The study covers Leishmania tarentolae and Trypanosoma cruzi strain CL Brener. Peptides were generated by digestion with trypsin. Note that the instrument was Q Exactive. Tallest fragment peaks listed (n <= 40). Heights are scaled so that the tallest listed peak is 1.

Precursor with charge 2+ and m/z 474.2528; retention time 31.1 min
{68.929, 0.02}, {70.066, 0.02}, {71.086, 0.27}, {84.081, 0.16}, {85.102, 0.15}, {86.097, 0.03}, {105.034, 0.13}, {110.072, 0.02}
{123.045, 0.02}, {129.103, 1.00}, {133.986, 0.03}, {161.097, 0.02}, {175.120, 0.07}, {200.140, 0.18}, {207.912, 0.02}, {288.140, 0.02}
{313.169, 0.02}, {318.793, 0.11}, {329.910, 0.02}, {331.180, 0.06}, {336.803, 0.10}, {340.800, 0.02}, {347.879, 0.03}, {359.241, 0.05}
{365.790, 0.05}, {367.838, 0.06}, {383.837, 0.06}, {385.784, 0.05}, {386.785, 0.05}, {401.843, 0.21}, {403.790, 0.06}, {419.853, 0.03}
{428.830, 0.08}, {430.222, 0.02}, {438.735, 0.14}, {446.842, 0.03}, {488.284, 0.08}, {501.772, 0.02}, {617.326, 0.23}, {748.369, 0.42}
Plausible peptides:
1. AKMEEALR (confidence 0.99)
Modified residues: none | Backbone bonds with an ion: 6 of 7 | Precursor neutral mass: 946.491 Da | Residues the ladder does not order: A6-L7
Ions assigned:
{68.929, 0.02} unassigned, {70.066, 0.02} unassigned, {71.086, 0.27} unassigned, {84.081, 0.16} imm K-NH3, {85.102, 0.15} unassigned, {86.097, 0.03} imm L/I, {105.034, 0.13} unassigned, {110.072, 0.02} unassigned
{123.045, 0.02} unassigned, {129.103, 1.00} unassigned, {133.986, 0.03} unassigned, {161.097, 0.02} unassigned, {175.120, 0.07} y1, {200.140, 0.18} b2, {207.912, 0.02} unassigned, {288.140, 0.02} unassigned
{313.169, 0.02} b3-H2O, {318.793, 0.11} unassigned, {329.910, 0.02} unassigned, {331.180, 0.06} b3, {336.803, 0.10} unassigned, {340.800, 0.02} unassigned, {347.879, 0.03} unassigned, {359.241, 0.05} y3
{365.790, 0.05} unassigned, {367.838, 0.06} unassigned, {383.837, 0.06} unassigned, {385.784, 0.05} unassigned, {386.785, 0.05} unassigned, {401.843, 0.21} unassigned, {403.790, 0.06} unassigned, {419.853, 0.03} unassigned
{428.830, 0.08} unassigned, {430.222, 0.02} y7-NH3++, {438.735, 0.14} y7++, {446.842, 0.03} unassigned, {488.284, 0.08} y4, {501.772, 0.02} unassigned, {617.326, 0.23} y5, {748.369, 0.42} y6